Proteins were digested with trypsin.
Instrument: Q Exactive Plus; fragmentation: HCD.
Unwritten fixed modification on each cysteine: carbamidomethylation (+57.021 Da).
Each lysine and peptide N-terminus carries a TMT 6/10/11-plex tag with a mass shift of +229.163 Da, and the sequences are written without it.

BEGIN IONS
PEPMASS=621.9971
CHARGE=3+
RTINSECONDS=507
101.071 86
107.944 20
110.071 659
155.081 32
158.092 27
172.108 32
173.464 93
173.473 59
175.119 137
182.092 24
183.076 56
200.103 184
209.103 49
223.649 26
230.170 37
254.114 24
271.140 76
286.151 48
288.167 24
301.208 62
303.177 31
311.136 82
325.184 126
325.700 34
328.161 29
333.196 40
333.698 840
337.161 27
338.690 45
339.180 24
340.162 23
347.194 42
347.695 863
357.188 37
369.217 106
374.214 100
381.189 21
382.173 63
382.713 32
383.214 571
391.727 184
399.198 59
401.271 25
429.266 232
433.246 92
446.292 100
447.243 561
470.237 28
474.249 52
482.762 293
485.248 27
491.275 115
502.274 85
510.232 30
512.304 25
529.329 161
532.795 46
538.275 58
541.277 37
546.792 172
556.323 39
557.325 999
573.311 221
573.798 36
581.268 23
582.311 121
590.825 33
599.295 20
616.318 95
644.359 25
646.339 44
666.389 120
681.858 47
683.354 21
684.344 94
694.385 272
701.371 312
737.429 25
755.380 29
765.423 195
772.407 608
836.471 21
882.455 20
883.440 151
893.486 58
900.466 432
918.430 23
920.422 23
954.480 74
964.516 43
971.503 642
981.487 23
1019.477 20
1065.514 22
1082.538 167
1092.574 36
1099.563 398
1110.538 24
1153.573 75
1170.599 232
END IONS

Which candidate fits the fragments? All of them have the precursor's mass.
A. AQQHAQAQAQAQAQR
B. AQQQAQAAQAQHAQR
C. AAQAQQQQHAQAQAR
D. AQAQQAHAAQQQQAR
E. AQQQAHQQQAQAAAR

Option A. Ion types: b and y; matched: 27 for A, 6 for B, 6 for C, 9 for D and 7 for E.

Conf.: 99%
Fragment annotation: y1 +R at 175.119, y2 +Q at 303.177, y3 +A at 374.214, y4 +Q at 502.274, y5 +A at 573.311, y6 +Q at 701.371, y7 +A at 772.407, y8 +Q at 900.466, y9 +A at 971.503, y10 +Q at 1099.563, y11 +A at 1170.599, b1 +A at 301.208, b2 +Q at 429.266, b3 +Q at 557.325, b4 +H at 694.385, b4^2+ at 347.695, b5 +A at 765.423, b5^2+ at 383.214, b6 +Q at 893.486, b6^2+ at 447.243, b7 +A at 964.516, b7^2+ at 482.762, b8 +Q at 1092.574, b8^2+ at 546.792, b9^2+ +A at 582.311, b10^2+ +Q at 646.339, b11^2+ +A at 681.858, y1-NH3 at 158.092, y2-NH3 at 286.151, y3-NH3 at 357.188, y4-NH3 at 485.248, y6-NH3 at 684.344, y7-NH3 at 755.380, y8-NH3 at 883.440, y9-NH3 at 954.480, y10-NH3 at 1082.538, y11-NH3 at 1153.573, b4-H2O^2+ at 338.690, b4-NH3^2+ at 339.180, b7-NH3^2+ at 474.249, b8-NH3^2+ at 538.275, b9-NH3^2+ at 573.798, a2 at 401.271, a3 at 529.329, a4 at 666.389, a5 at 737.429, p-NH3^3+ at 616.318, internal-AQ-CO at 172.108, internal-AQ at 200.103, internal-HA at 209.103, internal-AQA at 271.140, internal-QAQ at 328.161, internal-QHA at 337.161, internal-AQAQ at 399.198, imm. Q at 101.071, imm. H at 110.071, intact tag at 230.170